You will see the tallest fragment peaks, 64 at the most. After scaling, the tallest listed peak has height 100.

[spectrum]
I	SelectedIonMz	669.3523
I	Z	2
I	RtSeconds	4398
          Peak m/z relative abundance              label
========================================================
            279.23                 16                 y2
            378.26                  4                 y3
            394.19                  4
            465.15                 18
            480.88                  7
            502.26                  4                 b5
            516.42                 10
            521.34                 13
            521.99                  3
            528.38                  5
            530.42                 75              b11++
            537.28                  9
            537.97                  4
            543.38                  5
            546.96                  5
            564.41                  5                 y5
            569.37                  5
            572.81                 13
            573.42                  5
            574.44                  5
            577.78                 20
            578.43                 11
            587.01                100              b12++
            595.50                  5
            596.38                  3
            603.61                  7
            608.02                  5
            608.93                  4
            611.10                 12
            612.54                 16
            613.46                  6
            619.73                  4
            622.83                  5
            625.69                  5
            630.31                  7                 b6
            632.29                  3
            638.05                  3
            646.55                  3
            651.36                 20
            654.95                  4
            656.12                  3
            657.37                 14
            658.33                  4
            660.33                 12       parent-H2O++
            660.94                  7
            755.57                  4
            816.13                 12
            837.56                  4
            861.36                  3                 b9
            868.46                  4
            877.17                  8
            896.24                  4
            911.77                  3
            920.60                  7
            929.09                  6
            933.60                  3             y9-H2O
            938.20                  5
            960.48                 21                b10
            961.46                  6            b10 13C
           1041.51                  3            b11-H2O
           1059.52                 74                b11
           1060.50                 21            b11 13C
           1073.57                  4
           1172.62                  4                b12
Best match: LSADDKSGSVVIF (near certain)
Modified residues: none
Formula: C59H96N14O21
Precursor error: +1.9 ppm
Intensity explained: 51%
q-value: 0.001
Observed mass: 1336.690 Da
Order not shown by the fragments: L1-D5, S7-G8

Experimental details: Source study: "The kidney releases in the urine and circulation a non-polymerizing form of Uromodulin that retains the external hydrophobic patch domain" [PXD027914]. Species sampled: Homo sapiens. Sample conditions: method: Orbitrap Fusion Lumos, chymotrypsin digest, CID. Proteins were proteolysed with chymotrypsin. The method of fragmentation was CID. Fragment tolerance: 0.5 m/z.